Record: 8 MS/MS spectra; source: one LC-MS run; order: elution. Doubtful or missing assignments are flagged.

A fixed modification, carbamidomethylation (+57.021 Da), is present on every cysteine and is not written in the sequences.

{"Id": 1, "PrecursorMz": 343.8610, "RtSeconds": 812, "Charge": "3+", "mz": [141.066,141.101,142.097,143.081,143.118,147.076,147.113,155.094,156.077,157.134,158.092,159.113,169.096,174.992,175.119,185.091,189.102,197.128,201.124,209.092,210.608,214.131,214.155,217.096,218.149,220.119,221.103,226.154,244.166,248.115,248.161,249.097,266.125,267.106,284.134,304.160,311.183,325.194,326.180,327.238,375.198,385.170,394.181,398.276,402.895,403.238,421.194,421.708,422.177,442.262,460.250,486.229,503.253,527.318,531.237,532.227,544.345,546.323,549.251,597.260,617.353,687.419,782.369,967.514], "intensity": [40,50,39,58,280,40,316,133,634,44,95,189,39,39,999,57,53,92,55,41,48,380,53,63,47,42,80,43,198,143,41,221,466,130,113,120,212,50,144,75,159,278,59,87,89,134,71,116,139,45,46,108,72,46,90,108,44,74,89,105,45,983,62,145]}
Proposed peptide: AK(+14.02)LAEQAER
Conf.: strong
Elemental formula: C43H76N14O15; Error: -0.3 ppm; Share of listed intensity explained: 21%
Fragment annotation:
- 158.09: y(1)-NH3
- 175.12: y(1)
- 197.13: b(2)-NH3
- 214.16: b(2)
- 304.16: y(2)
- 327.24: b(3)
- 375.20: y(3)
- 398.28: b(4)
- 486.23: y(4)-NH3
- 503.25: y(4)
- 527.32: b(5)

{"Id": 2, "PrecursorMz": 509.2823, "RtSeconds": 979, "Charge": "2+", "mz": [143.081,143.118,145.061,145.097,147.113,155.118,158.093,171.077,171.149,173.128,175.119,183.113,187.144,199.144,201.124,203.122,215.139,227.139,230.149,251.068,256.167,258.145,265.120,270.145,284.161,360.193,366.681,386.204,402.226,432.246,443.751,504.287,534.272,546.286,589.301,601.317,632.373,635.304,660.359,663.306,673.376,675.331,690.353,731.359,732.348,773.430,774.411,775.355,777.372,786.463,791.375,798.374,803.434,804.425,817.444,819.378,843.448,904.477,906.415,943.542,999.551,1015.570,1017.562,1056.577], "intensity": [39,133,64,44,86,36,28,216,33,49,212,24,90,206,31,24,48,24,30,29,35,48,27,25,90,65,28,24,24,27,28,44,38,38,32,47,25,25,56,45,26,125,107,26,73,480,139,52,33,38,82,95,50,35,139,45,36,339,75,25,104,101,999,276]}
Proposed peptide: LSK(+14.02)EEIER
Conf.: strong
Elemental formula: C43H76N12O16; Error: -0.2 ppm; Share of listed intensity explained: 36%
Fragment annotation:
- 158.09: y(1)-NH3
- 173.13: a(2)
- 175.12: y(1)
- 183.11: b(2)-H2O
- 201.12: b(2)
- 546.29: y(4)
- 601.32: b(5)
- 675.33: y(5)
- 817.44: y(6)
- 843.45: b(7)
- 904.48: y(7)
- 1017.56: precursor

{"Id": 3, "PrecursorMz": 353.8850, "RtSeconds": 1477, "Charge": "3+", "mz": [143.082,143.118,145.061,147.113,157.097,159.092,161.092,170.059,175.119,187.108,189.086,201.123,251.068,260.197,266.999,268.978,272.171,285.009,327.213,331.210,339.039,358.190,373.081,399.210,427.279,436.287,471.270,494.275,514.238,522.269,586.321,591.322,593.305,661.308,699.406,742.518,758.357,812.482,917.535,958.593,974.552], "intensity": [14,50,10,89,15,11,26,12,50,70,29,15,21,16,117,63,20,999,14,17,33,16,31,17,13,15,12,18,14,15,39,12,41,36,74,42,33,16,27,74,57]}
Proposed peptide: TSEVK(+14.02)QLIK
Conf.: very weak
Fragment annotation:
- 147.11: y(1)
- 161.09: a(2)
- 189.09: b(2)
- 260.20: y(2)
- 427.28: y(7)-H2O 2+
- 436.29: y(7) 2+
- 742.52: y(6)
- 958.59: y(8)

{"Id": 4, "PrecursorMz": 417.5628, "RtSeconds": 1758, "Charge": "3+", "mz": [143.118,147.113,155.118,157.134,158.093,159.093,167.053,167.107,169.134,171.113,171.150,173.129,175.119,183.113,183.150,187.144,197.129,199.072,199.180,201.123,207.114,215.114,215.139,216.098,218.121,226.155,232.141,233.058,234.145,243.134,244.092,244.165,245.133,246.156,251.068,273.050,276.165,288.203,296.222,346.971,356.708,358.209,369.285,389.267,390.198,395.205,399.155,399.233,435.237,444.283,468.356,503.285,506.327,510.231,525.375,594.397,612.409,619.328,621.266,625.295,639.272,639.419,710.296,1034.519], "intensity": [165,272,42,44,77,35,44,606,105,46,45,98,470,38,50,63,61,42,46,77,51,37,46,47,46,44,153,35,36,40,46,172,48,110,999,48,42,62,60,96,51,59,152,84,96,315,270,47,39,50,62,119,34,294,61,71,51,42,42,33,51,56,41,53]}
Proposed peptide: K(+14.02)LLVGSEDYGR
Conf.: strong
Elemental formula: C55H91N15O18; Error: -0.1 ppm; Share of listed intensity explained: 27%
Fragment annotation:
- 158.09: y(1)-NH3
- 175.12: y(1)
- 215.11: y(2)-NH3
- 232.14: y(2)
- 369.29: b(3)
- 395.21: y(3)
- 468.36: b(4)
- 510.23: y(4)
- 525.38: b(5)
- 594.40: b(6)-H2O
- 612.41: b(6)
- 621.27: y(5)-H2O
- 639.27: y(5)

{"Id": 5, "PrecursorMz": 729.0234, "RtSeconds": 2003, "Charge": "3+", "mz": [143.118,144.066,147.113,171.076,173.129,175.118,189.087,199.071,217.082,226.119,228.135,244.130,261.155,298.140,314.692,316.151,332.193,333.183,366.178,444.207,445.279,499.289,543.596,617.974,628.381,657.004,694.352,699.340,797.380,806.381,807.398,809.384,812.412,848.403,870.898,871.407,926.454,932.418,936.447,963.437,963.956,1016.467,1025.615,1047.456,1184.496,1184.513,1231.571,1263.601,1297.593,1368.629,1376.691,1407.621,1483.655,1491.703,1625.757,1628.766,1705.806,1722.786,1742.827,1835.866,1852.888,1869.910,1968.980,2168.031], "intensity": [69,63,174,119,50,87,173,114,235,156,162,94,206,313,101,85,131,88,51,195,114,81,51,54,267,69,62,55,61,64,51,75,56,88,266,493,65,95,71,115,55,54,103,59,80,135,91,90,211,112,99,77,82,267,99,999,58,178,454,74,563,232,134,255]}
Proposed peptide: DTVQIHDITGK(+14.02)DCQDIANK
Conf.: strong
Elemental formula: C90H149N27O34S; Error: +0.1 ppm; Share of listed intensity explained: 63%
Fragment annotation:
- 147.11: y(1)
- 189.09: a(2)
- 199.07: b(2)-H2O
- 217.08: b(2)
- 228.14: VQ internal
- 244.13: y(2)-NH3
- 261.16: y(2)
- 298.14: b(3)-H2O
- 316.15: b(3)
- 332.19: y(3)
- 366.18: IHD internal
- 444.21: b(4)
- 445.28: y(4)
- 657.00: y(17) 3+
- 694.35: b(6)
- 806.38: y(14)-NH3 2+
- 809.38: b(7)
- 848.40: y(7)
- 870.90: b(15) 2+
- 871.41: b(15) 2+ isotope
- 926.45: y(16)-H2O 2+
- 1263.60: y(11)
- 1376.69: y(12)
- 1491.70: y(13)
- 1625.76: b(14)
- 1628.77: y(14)
- 1722.79: b(15)-H2O
- 1835.87: b(16)-H2O
- 1852.89: y(16)-NH3
- 1869.91: y(16)
- 1968.98: y(17)

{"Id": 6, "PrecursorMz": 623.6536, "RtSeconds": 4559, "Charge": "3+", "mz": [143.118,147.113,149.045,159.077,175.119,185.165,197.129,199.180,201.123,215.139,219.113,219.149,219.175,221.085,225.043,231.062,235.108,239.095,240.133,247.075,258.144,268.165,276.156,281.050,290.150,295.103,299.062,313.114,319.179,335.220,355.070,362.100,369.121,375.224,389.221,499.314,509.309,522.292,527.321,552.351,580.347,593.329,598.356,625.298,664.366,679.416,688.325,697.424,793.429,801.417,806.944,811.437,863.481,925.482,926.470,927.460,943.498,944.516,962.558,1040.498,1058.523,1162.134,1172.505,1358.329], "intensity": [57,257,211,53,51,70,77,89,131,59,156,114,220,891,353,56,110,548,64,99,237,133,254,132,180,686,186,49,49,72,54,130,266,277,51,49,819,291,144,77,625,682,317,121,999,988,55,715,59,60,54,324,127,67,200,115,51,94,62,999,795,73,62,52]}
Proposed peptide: E(+14.02)QLK(+14.02)AVMDDFAAFVEK
Conf.: strong
Elemental formula: C85H133N19O26S; Error: -0.0 ppm; Share of listed intensity explained: 63%
Fragment annotation:
- 147.11: y(1)
- 219.11: FA internal
- 231.06: DD internal
- 247.08: MD internal
- 258.14: y(2)-H2O
- 276.16: y(2)
- 290.15: FAA internal
- 362.10: MDD internal
- 375.22: y(3)
- 389.22: AAFV internal
- 509.31: b(4)-H2O
- 522.29: y(4)
- 527.32: b(4)
- 580.35: b(5)-H2O
- 593.33: y(5)
- 598.36: b(5)
- 664.37: y(6)
- 679.42: b(6)-H2O
- 697.42: b(6)
- 793.43: y(7)-H2O
- 811.44: y(7)
- 925.48: b(8)-H2O
- 926.47: y(8)
- 943.50: b(8)
- 1040.50: b(9)-H2O
- 1058.52: b(9)

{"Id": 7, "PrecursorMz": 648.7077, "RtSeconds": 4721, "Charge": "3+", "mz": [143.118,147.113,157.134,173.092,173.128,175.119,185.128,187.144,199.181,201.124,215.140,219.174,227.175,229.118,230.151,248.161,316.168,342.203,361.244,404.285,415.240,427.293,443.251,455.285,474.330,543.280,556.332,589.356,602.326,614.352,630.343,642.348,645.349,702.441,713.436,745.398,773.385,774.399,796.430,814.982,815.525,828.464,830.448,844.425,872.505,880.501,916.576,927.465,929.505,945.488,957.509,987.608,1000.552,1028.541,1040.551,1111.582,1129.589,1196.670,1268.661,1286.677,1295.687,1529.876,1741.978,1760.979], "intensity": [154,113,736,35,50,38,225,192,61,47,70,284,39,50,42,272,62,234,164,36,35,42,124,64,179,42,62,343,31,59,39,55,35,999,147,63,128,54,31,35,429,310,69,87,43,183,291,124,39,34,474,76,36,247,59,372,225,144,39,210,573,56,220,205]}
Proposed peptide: AIMVK(+14.02)GVDEATIIDILTK
Conf.: strong
Elemental formula: C87H154N20O27S; Error: -0.0 ppm; Share of listed intensity explained: 72%
Fragment annotation:
- 147.11: y(1)
- 157.13: a(2)
- 173.09: AT internal
- 185.13: b(2)
- 187.14: TI-CO internal
- 199.18: II-CO internal
- 201.12: ID-CO internal
- 215.14: TI internal
- 227.18: II internal
- 229.12: ID internal
- 230.15: y(2)-H2O
- 248.16: y(2)
- 316.17: b(3)
- 342.20: IID internal
- 361.24: y(3)
- 415.24: b(4)
- 443.25: TIID internal
- 455.29: IIDI internal
- 474.33: y(4)
- 589.36: y(5)
- 702.44: y(6)
- 713.44: b(7)
- 814.98: y(15) 2+
- 815.53: y(7)
- 828.46: b(8)
- 880.50: y(16) 2+
- 916.58: y(8)
- 957.51: b(9)
- 987.61: y(9)
- 1000.55: a(10)
- 1028.54: b(10)
- 1111.58: b(11)-H2O
- 1129.59: b(11)
- 1529.88: y(14)
- 1741.98: y(16)-H2O

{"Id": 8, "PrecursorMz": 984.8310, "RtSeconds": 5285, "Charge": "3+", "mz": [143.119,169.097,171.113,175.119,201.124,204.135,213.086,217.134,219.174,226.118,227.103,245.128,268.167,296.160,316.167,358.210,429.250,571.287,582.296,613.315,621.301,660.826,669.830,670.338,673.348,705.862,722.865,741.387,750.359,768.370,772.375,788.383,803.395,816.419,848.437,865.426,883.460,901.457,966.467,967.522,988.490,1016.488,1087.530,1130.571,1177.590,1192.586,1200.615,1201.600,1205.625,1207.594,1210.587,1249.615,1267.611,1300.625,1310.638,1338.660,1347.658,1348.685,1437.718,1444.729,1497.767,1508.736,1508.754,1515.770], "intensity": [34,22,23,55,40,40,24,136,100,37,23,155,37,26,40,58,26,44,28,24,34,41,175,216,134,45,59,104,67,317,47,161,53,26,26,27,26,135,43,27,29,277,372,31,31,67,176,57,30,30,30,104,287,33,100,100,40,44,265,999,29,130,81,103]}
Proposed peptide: ESHPGLFPPTFGAVAPFLADLDTTD(-18.01)GLGK
Conf.: very weak
Could also be: ESHPGLFPPTFGAVAPFLADLDT(-18.01)TDGLGK (very weak); ESHPGLFPPTFGAVAPFLADLDTT(-18.01)DGLGK (very weak)
The site of the modification is ambiguous.
Fragment annotation under the best match:
- 143.12: GL-CO internal
- 169.10: AP internal
- 171.11: GL internal
- 204.14: y(2)
- 217.13: FP-CO internal
- 245.13: FP internal
- 268.17: PGL internal
- 296.16: PPT internal
- 316.17: APF internal
- 358.21: LFP internal
- 429.25: APFL internal
- 571.29: PPTFGA internal
- 621.30: b(6)
- 660.83: b(13)-H2O 2+
- 669.83: b(13) 2+
- 673.35: y(7)
- 722.87: y(14) 2+
- 750.36: b(7)-H2O
- 768.37: b(7)
- 788.38: y(8)
- 803.40: b(16) 2+
- 865.43: b(8)
- 883.46: y(9)-H2O
- 901.46: y(9)
- 1016.49: y(10)
- 1087.53: y(11)
- 1192.59: b(11)-H2O
- 1200.62: y(12)
- 1210.59: b(11)
- 1249.62: b(12)-H2O
- 1267.61: b(12)
- 1338.66: b(13)
- 1347.66: y(13)
- 1437.72: b(14)
- 1444.73: y(14)
- 1497.77: y(15)-H2O
- 1508.75: b(15)
- 1515.77: y(15)

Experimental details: In terms of species, the sample is from Homo sapiens. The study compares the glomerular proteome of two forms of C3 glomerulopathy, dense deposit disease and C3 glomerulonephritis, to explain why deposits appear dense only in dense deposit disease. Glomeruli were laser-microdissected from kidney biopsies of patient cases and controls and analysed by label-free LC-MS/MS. Recorded for this sample: material: laser-microdissected glomeruli (FFPE kidney biopsy); clinical group: C3 glomerulonephritis. The protein sample was treated with trypsin for digestion.